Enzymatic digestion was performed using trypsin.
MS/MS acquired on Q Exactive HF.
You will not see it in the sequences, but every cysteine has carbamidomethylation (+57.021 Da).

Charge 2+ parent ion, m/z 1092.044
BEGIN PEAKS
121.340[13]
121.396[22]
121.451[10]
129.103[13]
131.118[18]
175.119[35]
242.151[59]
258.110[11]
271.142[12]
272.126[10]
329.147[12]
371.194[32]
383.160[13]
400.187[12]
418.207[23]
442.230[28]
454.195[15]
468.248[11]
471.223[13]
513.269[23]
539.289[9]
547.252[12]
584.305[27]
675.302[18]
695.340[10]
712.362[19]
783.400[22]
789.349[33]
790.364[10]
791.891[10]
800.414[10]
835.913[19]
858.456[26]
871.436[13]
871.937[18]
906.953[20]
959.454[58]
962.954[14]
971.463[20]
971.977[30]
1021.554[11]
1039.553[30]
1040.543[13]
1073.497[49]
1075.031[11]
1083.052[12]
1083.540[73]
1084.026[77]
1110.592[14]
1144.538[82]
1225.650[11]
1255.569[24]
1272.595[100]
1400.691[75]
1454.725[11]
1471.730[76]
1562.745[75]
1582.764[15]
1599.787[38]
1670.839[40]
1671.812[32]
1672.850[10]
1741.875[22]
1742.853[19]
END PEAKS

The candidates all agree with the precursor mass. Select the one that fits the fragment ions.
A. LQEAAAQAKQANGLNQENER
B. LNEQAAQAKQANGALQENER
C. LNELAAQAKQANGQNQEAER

A fits best.

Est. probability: 99%
Ion assignments: y1 = 175.119, b2 = 242.151, int. QE = 258.110, int. AAQ = 271.142, int. EAA = 272.126, int. QEA = 329.147, b3 = 371.194, y3 = 418.207, b4 = 442.230, b5 = 513.269, y4 = 547.252, b6 = 584.305, y5 = 675.302, b7-NH3 = 695.340, b7 = 712.362, b8 = 783.400, y6 = 789.349, y14-NH3 2+ = 791.891, y15 2+ = 835.913, y16 2+ = 871.436, y16 2+ M+1 = 871.937, y17 2+ = 906.953, y8 = 959.454, y18-NH3 2+ = 962.954, b10-H2O = 1021.554, b10 = 1039.553, y9 = 1073.497, precursor-H2O 2+ = 1083.052, precursor-NH3 2+ = 1083.540, b11 = 1110.592, y10 = 1144.538, y11-NH3 = 1255.569, y11 = 1272.595, y12 = 1400.691, y13 = 1471.730, y14-NH3 = 1582.764, y14 = 1599.787, y15 = 1670.839, y16 = 1741.875